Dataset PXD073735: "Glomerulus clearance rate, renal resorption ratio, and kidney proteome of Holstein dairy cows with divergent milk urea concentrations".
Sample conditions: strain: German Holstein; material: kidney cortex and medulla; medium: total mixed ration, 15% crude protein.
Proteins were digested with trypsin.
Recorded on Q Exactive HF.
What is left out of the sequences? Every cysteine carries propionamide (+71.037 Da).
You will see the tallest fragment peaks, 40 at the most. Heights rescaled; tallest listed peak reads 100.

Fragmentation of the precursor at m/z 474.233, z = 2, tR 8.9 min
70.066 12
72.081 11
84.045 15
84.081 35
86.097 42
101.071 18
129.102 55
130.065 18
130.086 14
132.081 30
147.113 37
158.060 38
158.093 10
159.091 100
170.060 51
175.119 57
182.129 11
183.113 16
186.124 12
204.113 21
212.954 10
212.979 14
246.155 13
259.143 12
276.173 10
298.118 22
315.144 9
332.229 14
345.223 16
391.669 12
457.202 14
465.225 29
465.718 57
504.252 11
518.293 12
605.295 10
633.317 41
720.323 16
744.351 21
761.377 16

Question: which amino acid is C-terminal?
Lysine (K)

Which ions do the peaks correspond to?
147.113: y1, 332.229: y3, 518.293: y5, 633.317: y6, 761.377: y7, 315.144: b2, 129.102: y1-H2O, 130.086: y1-NH3, 744.351: y7-NH3, 298.118: b2-NH3, 465.225: precursor-H2O++, 465.718: precursor-NH3++, 84.045: Imm-Q-NH3, 84.081: Imm-K-NH3, 101.071: Imm-Q, 159.091: Imm-W

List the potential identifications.
WQDADGKK (very high, 99%)

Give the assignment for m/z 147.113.
m/z 147.113 is y1: the last residue (K), charge 1+.

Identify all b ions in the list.
b2.

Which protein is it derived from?
Large ribosomal subunit protein uL3 (RPL3, P39872), residues 137 to 144.